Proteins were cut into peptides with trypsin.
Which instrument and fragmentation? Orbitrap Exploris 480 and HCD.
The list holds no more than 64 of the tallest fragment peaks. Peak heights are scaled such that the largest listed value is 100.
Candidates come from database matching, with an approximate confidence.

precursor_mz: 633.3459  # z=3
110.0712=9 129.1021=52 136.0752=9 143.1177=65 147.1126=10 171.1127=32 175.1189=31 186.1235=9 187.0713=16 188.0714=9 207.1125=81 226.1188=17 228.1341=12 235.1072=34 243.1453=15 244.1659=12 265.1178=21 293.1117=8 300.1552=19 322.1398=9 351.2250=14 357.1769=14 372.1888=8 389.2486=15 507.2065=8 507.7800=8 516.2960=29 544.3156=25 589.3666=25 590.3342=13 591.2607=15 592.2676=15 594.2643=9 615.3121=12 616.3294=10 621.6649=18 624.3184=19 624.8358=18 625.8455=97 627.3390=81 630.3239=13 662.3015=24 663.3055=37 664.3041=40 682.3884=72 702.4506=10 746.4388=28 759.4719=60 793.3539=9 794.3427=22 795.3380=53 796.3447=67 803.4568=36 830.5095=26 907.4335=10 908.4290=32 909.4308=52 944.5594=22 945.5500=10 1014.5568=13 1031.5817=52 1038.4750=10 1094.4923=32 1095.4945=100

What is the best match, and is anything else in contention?
EYNKIYGVTEERLKR (confidence 0.99)

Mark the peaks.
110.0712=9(?) 129.1021=52(?) 136.0752=9(imm. Y) 143.1177=65(?) 147.1126=10(?) 171.1127=32(?) 175.1189=31(y1) 186.1235=9(?) 187.0713=16(?) 188.0714=9(?) 207.1125=81(?) 226.1188=17(?) 228.1341=12(?) 235.1072=34(?) 243.1453=15(?) 244.1659=12(?) 265.1178=21(a2) 293.1117=8(b2) 300.1552=19(?) 322.1398=9(?) 351.2250=14(y5++) 357.1769=14(?) 372.1888=8(?) 389.2486=15(?) 507.2065=8(?) 507.7800=8(?) 516.2960=29(?) 544.3156=25(y9++) 589.3666=25(?) 590.3342=13(?) 591.2607=15(?) 592.2676=15(?) 594.2643=9(?) 615.3121=12(?) 616.3294=10(?) 621.6649=18(?) 624.3184=19(?) 624.8358=18(?) 625.8455=97(y10++) 627.3390=81(p-H2O+++) 630.3239=13(b5-H2O) 662.3015=24(?) 663.3055=37(?) 664.3041=40(?) 682.3884=72(y11++) 702.4506=10(?) 746.4388=28(y12++) 759.4719=60(?) 793.3539=9(?) 794.3427=22(?) 795.3380=53(?) 796.3447=67(?) 803.4568=36(y13++) 830.5095=26(?) 907.4335=10(?) 908.4290=32(?) 909.4308=52(?) 944.5594=22(?) 945.5500=10(?) 1014.5568=13(?) 1031.5817=52(?) 1038.4750=10(?) 1094.4923=32(?) 1095.4945=100(?)

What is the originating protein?
Aspartate carbamoyltransferase catalytic subunit (pyrB, B2ULR3), residues 239 to 253.

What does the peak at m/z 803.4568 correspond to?
Assignment for m/z 803.4568: y13++, i.e. the last 13 residues (NKIYGVTEERLKR), charge 2+.